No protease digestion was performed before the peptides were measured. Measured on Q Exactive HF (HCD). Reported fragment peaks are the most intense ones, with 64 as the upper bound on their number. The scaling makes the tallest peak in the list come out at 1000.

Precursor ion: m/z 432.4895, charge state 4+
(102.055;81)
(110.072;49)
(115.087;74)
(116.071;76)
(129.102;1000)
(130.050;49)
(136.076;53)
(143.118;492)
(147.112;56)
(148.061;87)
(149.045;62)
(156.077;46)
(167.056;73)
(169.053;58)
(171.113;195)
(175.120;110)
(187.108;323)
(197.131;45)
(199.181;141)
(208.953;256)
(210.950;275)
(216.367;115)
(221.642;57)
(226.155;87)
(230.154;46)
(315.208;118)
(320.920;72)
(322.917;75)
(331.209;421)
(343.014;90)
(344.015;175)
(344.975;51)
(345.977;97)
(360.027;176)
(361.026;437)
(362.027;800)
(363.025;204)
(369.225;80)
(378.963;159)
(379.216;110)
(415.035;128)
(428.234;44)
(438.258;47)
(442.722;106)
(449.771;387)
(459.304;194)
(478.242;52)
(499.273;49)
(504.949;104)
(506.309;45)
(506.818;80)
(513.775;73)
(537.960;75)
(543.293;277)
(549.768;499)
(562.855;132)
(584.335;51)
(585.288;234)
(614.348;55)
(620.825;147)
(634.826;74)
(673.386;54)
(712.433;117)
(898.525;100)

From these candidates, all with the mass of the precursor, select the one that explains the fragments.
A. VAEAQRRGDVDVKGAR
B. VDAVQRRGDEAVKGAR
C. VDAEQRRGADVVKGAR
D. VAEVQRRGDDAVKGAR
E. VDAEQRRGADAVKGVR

E, VDAEQRRGADAVKGVR.

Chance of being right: 99%
Fragment annotation:
102.055: imm. E
175.120: y1
187.108: a2
221.642: y4-NH3²⁺
230.154: y4²⁺
315.208: y6²⁺
331.209: y3
378.963: y14⁴⁺
379.216: y14⁴⁺ M+1
428.234: precursor-NH3⁴⁺
438.258: y12³⁺
459.304: y4
504.949: y14³⁺
543.293: y15³⁺
549.768: b10²⁺
584.335: y11-NH3²⁺
585.288: b11²⁺
634.826: b12²⁺